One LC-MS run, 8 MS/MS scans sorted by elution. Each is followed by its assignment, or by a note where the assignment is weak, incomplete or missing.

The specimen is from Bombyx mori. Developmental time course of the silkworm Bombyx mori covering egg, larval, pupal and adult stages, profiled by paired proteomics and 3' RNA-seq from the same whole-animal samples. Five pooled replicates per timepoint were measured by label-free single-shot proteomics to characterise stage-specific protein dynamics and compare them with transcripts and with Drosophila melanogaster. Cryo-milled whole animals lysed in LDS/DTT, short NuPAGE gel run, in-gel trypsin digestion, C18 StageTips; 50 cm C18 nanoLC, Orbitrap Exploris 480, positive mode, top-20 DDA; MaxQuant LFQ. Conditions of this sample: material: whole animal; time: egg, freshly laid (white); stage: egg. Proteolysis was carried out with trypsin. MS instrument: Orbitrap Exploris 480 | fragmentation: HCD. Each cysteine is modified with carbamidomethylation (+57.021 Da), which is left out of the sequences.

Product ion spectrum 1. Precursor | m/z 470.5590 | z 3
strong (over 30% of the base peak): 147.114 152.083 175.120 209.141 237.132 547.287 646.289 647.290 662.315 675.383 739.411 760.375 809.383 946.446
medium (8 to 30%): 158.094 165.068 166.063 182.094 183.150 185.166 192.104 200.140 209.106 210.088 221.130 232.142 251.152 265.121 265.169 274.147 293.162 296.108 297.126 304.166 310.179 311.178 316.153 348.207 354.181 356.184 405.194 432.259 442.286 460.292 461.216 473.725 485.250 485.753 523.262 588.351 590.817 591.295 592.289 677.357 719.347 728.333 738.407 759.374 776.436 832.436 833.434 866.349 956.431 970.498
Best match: (ac)-NAHVHFDDKER
Certainty: more likely than not
Other contenders: none found
Observed mass: 1408.655 Da
Marked peaks: 158.094 y1-NH3; 175.120 y1; 210.088 b2-H2O; 274.147 y4^2+; 304.166 y2; 405.194 y6^2+; 432.259 y3; 473.725 y7^2+; 523.262 y8^2+; 547.287 y4; 662.315 y5; 809.383 y6; 946.446 y7

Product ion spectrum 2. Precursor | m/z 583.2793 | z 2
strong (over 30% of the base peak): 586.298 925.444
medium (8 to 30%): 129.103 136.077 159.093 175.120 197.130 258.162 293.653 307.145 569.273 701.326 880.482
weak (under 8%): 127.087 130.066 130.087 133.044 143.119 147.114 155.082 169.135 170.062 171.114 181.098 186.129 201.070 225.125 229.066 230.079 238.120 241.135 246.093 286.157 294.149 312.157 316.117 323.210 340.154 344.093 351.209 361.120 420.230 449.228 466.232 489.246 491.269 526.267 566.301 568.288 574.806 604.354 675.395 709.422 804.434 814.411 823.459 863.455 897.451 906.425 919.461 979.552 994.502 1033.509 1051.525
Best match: MNDEALALCK picked at isotope +1
Certainty: highly likely
Other contenders: none found
Molecular formula: C47H81N13O17S2; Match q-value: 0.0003; Observed mass: 1164.544 Da (M+1 peak); Residues whose order the peaks leave open: none
Marked peaks: 129.103 y1-H2O; 130.087 y1-NH3; 133.044 imm(C(cam)); 147.114 y1; 229.066 b2-NH3; 246.093 b2; 307.145 y2; 344.093 b3-NH3; 361.120 b3; 420.230 y3; 491.269 y4; 604.354 y5; 675.395 y6; 804.434 y7; 919.461 y8; 1033.509 y9

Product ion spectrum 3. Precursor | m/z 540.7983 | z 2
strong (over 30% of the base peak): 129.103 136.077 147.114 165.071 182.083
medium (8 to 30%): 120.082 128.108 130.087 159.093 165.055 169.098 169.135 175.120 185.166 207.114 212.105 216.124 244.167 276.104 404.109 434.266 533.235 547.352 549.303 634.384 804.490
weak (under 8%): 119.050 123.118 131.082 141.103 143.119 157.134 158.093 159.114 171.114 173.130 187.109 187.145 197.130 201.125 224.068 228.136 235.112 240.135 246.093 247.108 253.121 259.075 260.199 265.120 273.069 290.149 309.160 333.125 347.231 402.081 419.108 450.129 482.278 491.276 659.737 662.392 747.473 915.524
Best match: M(ox)QGLSLSSLK picked at isotope +1
Certainty: almost certain
Other contenders: none found
Molecular formula: C45H82N12O16S; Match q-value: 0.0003; Observed mass: 1079.582 Da (M+1 peak); Residues whose order the peaks leave open: M1-Q2
Marked peaks: 129.103 y1-H2O; 130.087 y1-NH3; 147.114 y1; 212.105 b2-CH4SO; 259.075 b2-NH3; 260.199 y2; 276.104 b2; 333.125 b3; 347.231 y3; 434.266 y4; 533.235 b5; 547.352 y5; 634.384 y6; 747.473 y7; 804.490 y8; 915.524 y9-NH3

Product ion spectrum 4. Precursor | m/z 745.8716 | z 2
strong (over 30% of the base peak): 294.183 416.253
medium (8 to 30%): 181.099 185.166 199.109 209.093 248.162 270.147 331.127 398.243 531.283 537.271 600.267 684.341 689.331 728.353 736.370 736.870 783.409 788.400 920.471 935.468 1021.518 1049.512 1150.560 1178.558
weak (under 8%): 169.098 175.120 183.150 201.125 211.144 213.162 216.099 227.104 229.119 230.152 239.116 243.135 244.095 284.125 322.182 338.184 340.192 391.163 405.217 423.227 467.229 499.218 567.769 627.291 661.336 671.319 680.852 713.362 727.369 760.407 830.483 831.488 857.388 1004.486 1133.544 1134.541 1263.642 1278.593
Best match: EPIETHVFNEFK picked at isotope +1
Certainty: highly likely
Other contenders: none found
Molecular formula: C69H100N16O21; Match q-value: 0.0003; Observed mass: 1489.729 Da (M+1 peak); Residues whose order the peaks leave open: F11-K12
Marked peaks: 183.150 internal PI-CO; 199.109 a2; 209.093 b2-H2O; 211.144 internal PI; 216.099 internal NE-CO; 227.104 b2; 239.116 internal TH; 243.135 internal IE; 244.095 internal NE; 294.183 y2; 322.182 b3-H2O; 338.184 internal THV; 340.192 b3; 391.163 internal FNE; 405.217 y3-H2O; 423.227 y3; 467.229 internal ETHV; 537.271 y4; 680.852 y11^2+; 684.341 y5; 689.331 b6-H2O; 736.370 precursor-H2O^2+; 736.870 precursor-H2O^2+ 13C; 783.409 y6; 788.400 b7-H2O; 920.471 y7; 935.468 b8-H2O; 1004.486 y8-NH3; 1021.518 y8; 1049.512 b9-H2O; 1133.544 y9-NH3; 1134.541 y9-NH3 13C; 1150.560 y9; 1178.558 b10-H2O; 1263.642 y10

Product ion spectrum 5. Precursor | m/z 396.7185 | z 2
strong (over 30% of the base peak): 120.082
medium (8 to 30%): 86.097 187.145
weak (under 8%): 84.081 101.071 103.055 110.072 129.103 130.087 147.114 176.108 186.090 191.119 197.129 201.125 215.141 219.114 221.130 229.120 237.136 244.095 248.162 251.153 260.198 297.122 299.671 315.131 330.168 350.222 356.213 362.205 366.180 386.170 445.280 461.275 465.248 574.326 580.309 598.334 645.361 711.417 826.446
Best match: FAENAIK
Certainty: more likely than not
Other contenders: none found
Observed mass: 791.422 Da
Marked peaks: 84.081 imm(K-NH3); 86.097 imm(L/I); 120.082 imm(F); 129.103 y1-H2O; 130.087 y1-NH3; 147.114 y1; 186.090 internal NA; 191.119 a2; 219.114 b2; 244.095 internal EN; 260.198 y2; 297.122 internal AEN-H2O; 315.131 internal AEN; 386.170 internal AENA; 445.280 y4; 574.326 y5; 645.361 y6

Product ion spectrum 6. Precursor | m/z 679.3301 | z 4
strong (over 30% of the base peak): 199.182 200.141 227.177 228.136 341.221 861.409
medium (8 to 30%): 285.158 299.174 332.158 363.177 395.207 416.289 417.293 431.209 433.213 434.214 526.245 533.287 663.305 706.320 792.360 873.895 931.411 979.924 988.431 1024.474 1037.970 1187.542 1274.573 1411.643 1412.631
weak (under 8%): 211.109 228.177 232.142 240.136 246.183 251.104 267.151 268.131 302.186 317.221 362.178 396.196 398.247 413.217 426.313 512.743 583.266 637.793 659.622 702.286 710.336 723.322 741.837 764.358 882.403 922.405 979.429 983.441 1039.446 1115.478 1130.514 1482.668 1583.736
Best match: LINLGQVNN(deam)YTAHSYYPTHMYGR picked at isotope +1
Certainty: highly likely
Other contenders: LINLGQVN(deam)NYTAHSYYPTHMYGR picked at isotope +1 [less likely]
Molecular formula: C122H177N33O36S; Observed mass: 2713.291 Da (M+1 peak); Residues whose order the peaks leave open: G5-Q6, G22-R23
Marked peaks for the first candidate: 199.182 a2; 200.141 internal IN-CO; 227.177 b2; 228.136 internal IN; 232.142 y2; 251.104 internal SY; 285.158 internal NLG; 299.174 internal LGQ; 332.158 y5^2+; 341.221 b3; 395.207 y3; 413.217 internal NLGQ; 431.209 y7^2+; 512.743 y8^2+; 526.245 y4; 637.793 y10^2+; 663.305 y5; 706.320 y11^2+; 741.837 y12^2+; 764.358 y6; 792.360 y13^2+; 861.409 y7; 873.895 y14^2+; 922.405 y15-H2O^2+; 931.411 y15^2+; 979.429 y16-H2O^2+; 979.924 y16-NH3^2+; 988.431 y16^2+; 1024.474 y8; 1037.970 y17^2+; 1130.514 y19^2+; 1187.542 y9; 1274.573 y10; 1411.643 y11; 1482.668 y12; 1583.736 y13

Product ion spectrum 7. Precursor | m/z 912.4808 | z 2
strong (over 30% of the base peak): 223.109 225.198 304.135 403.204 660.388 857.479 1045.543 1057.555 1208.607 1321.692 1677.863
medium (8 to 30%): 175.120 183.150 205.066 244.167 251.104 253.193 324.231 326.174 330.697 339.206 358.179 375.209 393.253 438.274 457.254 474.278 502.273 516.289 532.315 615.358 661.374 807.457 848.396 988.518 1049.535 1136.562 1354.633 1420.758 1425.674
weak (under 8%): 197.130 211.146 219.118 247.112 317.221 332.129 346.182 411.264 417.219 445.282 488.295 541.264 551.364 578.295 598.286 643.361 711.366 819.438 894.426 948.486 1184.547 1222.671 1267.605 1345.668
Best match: VGM(ox)VVIYGMPVESQGIK picked at isotope +1
Certainty: almost certain
Other contenders: none found
Molecular formula: C81H135N19O24S2; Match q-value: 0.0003; Observed mass: 1822.947 Da (M+1 peak); Residues whose order the peaks leave open: V1-M3, P10-E12, G15-K17
Marked peaks: 197.130 internal PV; 205.066 internal GM(ox); 219.118 internal M(ox)V-CO; 247.112 internal M(ox)V; 304.135 b3; 317.221 y3; 326.174 internal PVE; 339.206 b4-CH4SO; 346.182 internal M(ox)VV; 375.209 a4; 403.204 b4; 438.274 b5-CH4SO; 445.282 y4; 474.278 a5; 502.273 b5; 532.315 y5; 541.264 internal PVESQ; 598.286 internal PVESQG; 615.358 b6; 857.479 y8; 988.518 y9; 1045.543 y10; 1208.607 y11; 1321.692 y12; 1420.758 y13

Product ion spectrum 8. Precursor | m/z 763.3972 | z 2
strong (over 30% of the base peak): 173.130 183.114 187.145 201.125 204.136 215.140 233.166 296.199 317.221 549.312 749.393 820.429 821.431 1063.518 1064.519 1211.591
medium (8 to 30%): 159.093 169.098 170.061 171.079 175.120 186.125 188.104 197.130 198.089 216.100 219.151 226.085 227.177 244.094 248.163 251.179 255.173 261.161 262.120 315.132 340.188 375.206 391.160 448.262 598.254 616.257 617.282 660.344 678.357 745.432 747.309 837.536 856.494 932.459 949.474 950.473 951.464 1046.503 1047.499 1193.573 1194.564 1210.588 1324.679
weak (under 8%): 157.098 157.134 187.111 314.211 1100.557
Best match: VTLFNEAAETMLGK picked at isotope +2
Certainty: almost certain
Other contenders: none found
Molecular formula: C67H110N16O22S; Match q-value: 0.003; Observed mass: 1524.780 Da (M+2 peak); Residues whose order the peaks leave open: V1-T2, G13-K14
Marked peaks: 173.130 a2; 183.114 b2-H2O; 186.125 y2-H2O; 187.111 y2-NH3; 187.145 internal TL-CO; 197.130 internal TL-H2O; 201.125 b2; 204.136 y2; 215.140 internal TL; 216.100 internal NE-CO; 226.085 internal NE-H2O; 233.166 internal LF-CO; 244.094 internal NE; 261.161 internal LF; 262.120 internal FN; 296.199 b3-H2O; 314.211 b3; 315.132 internal NEA; 317.221 y3; 375.206 internal LFN; 448.262 y4; 549.312 y5; 660.344 y6-H2O; 678.357 y6; 749.393 y7; 820.429 y8; 821.431 y8 13C; 949.474 y9; 950.473 y9 13C; 1063.518 y10; 1064.519 y10 13C; 1210.588 y11; 1211.591 y11 13C